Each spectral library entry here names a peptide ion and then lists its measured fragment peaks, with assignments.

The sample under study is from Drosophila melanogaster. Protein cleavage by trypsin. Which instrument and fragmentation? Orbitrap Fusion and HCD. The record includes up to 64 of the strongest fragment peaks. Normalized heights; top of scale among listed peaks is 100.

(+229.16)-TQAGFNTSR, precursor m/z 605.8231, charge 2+
1. 136.076 (9)
2. 158.092 (14) (y1-17)
3. 173.150 (6)
4. 175.119 (73) (y1)
5. 176.160 (10)
6. 186.153 (9)
7. 188.160 (14)
8. 230.170 (100) (intact tag)
9. 248.181 (53)
10. 273.212 (19)
11. 279.134 (17)
12. 317.202 (7)
13. 323.679 (14)
14. 327.177 (17)
15. 331.217 (6) (b1)
16. 345.182 (12)
17. 345.197 (30)
18. 374.224 (6)
19. 376.276 (16)
20. 416.270 (7)
21. 419.225 (12)
22. 442.240 (8)
23. 444.266 (9)
24. 445.297 (7)
25. 447.313 (14)
26. 459.240 (7)
27. 459.277 (7) (b2)
28. 473.292 (13)
29. 475.260 (6)
30. 483.254 (6)
31. 504.797 (22)
32. 515.303 (7)
33. 521.791 (6)
34. 537.777 (14)
35. 542.314 (14)
36. 544.330 (8)
37. 566.293 (6)
38. 572.324 (14)
39. 580.292 (6)
40. 583.283 (6)
41. 587.335 (13) (b4)
42. 596.871 (11)
43. 636.355 (13)
44. 680.336 (39)
45. 692.367 (6)
46. 692.700 (7)
47. 700.383 (31)
48. 734.404 (7) (b5)
49. 737.404 (12)
50. 749.715 (7)
51. 750.048 (7)
52. 754.722 (6)
53. 755.057 (11)
54. 755.390 (14)
55. 755.724 (15)
56. 808.440 (7)
57. 848.448 (7) (b6)
58. 880.430 (6) (y8)
59. 981.475 (6)
60. 982.495 (7)
61. 1052.513 (17)
62. 1052.632 (6)
63. 1053.514 (34)
64. 1056.537 (23)
Reliability: very strong

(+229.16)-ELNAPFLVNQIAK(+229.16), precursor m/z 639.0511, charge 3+
1. 132.077 (4)
2. 185.165 (3) (int(LV-28))
3. 197.128 (2)
4. 209.055 (2)
5. 213.159 (2) (int(LV))
6. 214.118 (3) (int(VN))
7. 217.133 (9) (int(PF-28))
8. 226.082 (5)
9. 230.170 (18) (intact tag)
10. 243.108 (12) (int(NQ))
11. 245.128 (7) (int(PF))
12. 293.160 (2)
13. 293.673 (2)
14. 294.144 (2)
15. 325.150 (2)
16. 329.191 (9)
17. 331.217 (3) (a1)
18. 335.725 (2)
19. 342.176 (3) (int(VNQ))
20. 356.192 (2) (int(NQI))
21. 358.212 (4) (int(PFL))
22. 359.212 (10) (b1)
23. 376.275 (33) (y1)
24. 377.717 (13)
25. 393.212 (2)
26. 444.301 (2) (a2)
27. 447.312 (100) (y2)
28. 451.252 (3)
29. 451.753 (3)
30. 457.296 (2)
31. 472.296 (9) (b2)
32. 473.327 (3)
33. 544.364 (2)
34. 558.344 (3) (a3)
35. 560.396 (37) (y3)
36. 570.380 (2)
37. 586.339 (34) (b3)
38. 629.381 (11) (a4)
39. 657.376 (90) (b4)
40. 671.426 (5) (y4-17)
41. 678.880 (2)
42. 679.382 (2)
43. 688.454 (10) (y4)
44. 754.428 (6) (b5)
45. 767.461 (2)
46. 785.470 (5) (y5-17)
47. 802.497 (16) (y5)
48. 813.465 (3)
49. 845.450 (2)
50. 873.502 (13) (a6)
51. 874.505 (13) (a6 isotope)
52. 884.539 (3) (y6-17)
53. 885.474 (2)
54. 885.541 (3) (y6-17 isotope)
55. 901.496 (54) (b6)
56. 901.564 (3) (y6)
57. 902.499 (69)
58. 986.586 (5) (a7)
59. 987.588 (7)
60. 1014.581 (17) (b7)
61. 1015.583 (26)
62. 1113.650 (3) (b8)
63. 1114.651 (5)
64. 1228.691 (2)
Reliability: very strong